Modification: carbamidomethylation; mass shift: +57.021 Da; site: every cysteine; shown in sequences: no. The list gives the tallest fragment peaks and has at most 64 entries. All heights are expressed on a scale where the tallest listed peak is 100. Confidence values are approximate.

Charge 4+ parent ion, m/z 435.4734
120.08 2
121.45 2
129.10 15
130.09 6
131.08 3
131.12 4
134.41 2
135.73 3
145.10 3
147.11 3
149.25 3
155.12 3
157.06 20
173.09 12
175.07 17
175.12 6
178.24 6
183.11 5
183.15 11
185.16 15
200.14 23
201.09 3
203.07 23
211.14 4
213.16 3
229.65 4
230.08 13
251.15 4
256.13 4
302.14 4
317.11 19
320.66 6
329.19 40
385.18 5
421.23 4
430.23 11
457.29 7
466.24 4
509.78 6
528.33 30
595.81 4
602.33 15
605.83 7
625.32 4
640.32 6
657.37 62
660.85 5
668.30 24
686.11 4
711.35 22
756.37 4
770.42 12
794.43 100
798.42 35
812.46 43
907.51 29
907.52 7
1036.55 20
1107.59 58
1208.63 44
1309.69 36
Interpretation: SDNITTAEIHEAKPGR (prob. 99%)
Modifications: none
Theoretical neutral mass: 1737.8646 Da
Explained intensity: 64%
Source protein: Glutathione S-transferase C-terminal domain-containing protein homolog (LOC113508878, A0A7E5X3N4)
Organism: Trichoplusia ni
Neutral mass: 1737.864 Da
Order not shown by the fragments: S1-D2, P14-G15
Annotation: 145.10 [int(TA-CO)], 173.09 [int(TA)], 175.07 [a2+], 175.12 [y1+], 200.14 [int(AK)], 201.09 [int(AE)], 203.07 [b2+], 230.08 [int(DN)], 251.15 [int(IH)], 302.14 [int(TAE)], 317.11 [b3+], 329.19 [y3+], 430.23 [int(NITT)], 457.29 [y4+], 466.24 [int(HEAK)], 509.78 [y9-H2O++], 528.33 [y5+], 657.37 [y6+], 794.43 [y7+], 907.51 [y8+], 1036.55 [y9+], 1107.59 [y10+], 1208.63 [y11+], 1309.69 [y12+]

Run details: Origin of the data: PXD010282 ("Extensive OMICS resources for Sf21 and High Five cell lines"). Species listed for the study: Spodoptera frugiperda and Trichoplusia ni. Recorded for this sample: strain: High Five; material: cells; extract: tryptic peptides, high pH reversed-phase prefractionated; method: MaxQuant Andromeda peak list, HCD FTMS. Digestion of the proteins employed trypsin. These are deconvoluted peaks, so an ion of higher charge, the precursor included, can appear at its 1+ m/z.